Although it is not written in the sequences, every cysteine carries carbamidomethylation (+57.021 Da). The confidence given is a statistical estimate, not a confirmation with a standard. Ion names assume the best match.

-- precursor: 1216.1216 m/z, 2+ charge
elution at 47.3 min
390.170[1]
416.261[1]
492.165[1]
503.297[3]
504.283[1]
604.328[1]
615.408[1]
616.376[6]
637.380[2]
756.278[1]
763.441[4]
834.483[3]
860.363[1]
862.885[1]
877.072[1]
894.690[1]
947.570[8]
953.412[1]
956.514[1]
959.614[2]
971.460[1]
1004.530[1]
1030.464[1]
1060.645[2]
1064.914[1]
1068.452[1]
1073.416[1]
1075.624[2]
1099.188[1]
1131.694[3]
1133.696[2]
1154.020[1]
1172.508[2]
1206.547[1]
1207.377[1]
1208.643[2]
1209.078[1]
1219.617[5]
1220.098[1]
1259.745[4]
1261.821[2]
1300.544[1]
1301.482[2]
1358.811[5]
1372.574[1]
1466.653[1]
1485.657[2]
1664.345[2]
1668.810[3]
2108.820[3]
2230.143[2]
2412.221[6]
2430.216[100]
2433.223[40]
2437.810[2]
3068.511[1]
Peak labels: y(3) at 416.261 | y(4) at 503.297 | y(5) at 616.376 | b(7) at 756.278 | y(6) at 763.441 | y(7) at 834.483 | y(8) at 947.570 | y(9) at 1060.645 | b(10) at 1073.416 | y(10) at 1131.694 | y(11) at 1259.745 | b(12) at 1300.544 | y(12) at 1358.811 | b(14)-18 at 1466.653 | b(16) at 1668.810
Putative IDs:
1. TMADSSYTSEVQAILAFLSLQR: 0.90
Modified residues: none
Chemical formula: C106H171N27O36S
Theoretical neutral mass: 2430.2101 Da
Precursor mass error: +7.6 ppm
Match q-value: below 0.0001
From protein: Fermitin family homolog 3 (FERMT3, Q86UX7)
Precursor neutral mass: 2430.229 Da

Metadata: The sample originates from Homo sapiens. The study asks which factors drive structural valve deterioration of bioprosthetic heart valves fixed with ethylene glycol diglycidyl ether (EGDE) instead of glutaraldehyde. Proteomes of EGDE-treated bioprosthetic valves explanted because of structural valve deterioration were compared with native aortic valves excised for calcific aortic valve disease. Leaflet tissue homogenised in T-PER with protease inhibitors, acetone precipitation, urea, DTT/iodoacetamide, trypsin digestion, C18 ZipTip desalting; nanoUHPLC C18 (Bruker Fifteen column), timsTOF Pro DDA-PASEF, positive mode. Protein cleavage by trypsin.